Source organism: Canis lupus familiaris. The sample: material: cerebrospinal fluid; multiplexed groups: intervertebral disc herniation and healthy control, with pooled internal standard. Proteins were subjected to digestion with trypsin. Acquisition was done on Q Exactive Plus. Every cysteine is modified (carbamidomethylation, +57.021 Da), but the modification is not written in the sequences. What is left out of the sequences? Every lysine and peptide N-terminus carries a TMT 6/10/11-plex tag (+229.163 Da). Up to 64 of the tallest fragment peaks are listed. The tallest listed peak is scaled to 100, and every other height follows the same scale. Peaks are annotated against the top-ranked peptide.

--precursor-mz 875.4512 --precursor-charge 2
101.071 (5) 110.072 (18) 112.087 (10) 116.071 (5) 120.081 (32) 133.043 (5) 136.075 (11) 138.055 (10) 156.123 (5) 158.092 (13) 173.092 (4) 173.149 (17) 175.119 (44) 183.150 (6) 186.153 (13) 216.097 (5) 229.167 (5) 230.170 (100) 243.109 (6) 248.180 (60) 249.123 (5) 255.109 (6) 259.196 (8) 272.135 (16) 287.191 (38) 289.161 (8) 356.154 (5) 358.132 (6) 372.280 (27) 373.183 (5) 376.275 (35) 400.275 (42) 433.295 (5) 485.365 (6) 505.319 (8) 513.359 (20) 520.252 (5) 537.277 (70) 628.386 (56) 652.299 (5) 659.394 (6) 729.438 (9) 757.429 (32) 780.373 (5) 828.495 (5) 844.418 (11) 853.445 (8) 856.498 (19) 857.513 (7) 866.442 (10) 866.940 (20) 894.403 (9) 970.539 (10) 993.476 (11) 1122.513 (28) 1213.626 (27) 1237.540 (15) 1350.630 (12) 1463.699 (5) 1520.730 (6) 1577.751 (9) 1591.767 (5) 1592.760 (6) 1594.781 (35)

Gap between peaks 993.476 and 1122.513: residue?
A residue mass of 129.043, that of glutamate (E), matches the observed gap of 129.037.

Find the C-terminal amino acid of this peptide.
R, arginine.

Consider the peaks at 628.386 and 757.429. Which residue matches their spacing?
Gap 129.043: glutamate (E), residue mass 129.043.

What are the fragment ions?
{"y1 +R": 175.119, "y2 +N": 289.161, "y4 +FT": 537.277, "y5 +D": 652.299, "y7 +NQ": 894.403, "y8 +V": 993.476, "y9 +E": 1122.513, "y10 +D": 1237.540, "y11 +I": 1350.630, "y12 +L": 1463.699, "b1 +G": 287.191, "b2 +L": 400.275, "b3 +I": 513.359, "b4 +D": 628.386, "b5 +E": 757.429, "b6 +V": 856.498, "b7 +N": 970.539, "b9 +QD": 1213.626, "y1-NH3": 158.092, "y2-NH3": 272.135, "y3-NH3": 373.183, "y4-NH3": 520.252, "a1": 259.196, "a2": 372.280, "a3": 485.365, "a5": 729.438, "prec-H2O²⁺": 866.442, "prec-NH3²⁺": 866.940, "internal TN": 216.097, "internal NQ": 243.109, "internal FT": 249.123, "immonium Q": 101.071, "immonium R-NH3": 112.087, "immonium F": 120.081, "cleaved tag": 230.170}

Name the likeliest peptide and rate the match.
#1 GLIDEVNQDFTNR [almost certain, 99%]

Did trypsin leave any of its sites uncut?
No.

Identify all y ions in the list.
y1, y2, y4, y5, y7, y8, y9, y10, y11 and y12.

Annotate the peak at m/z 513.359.
m/z 513.359 = b3; the first 3 residues (GLI), charge 1+.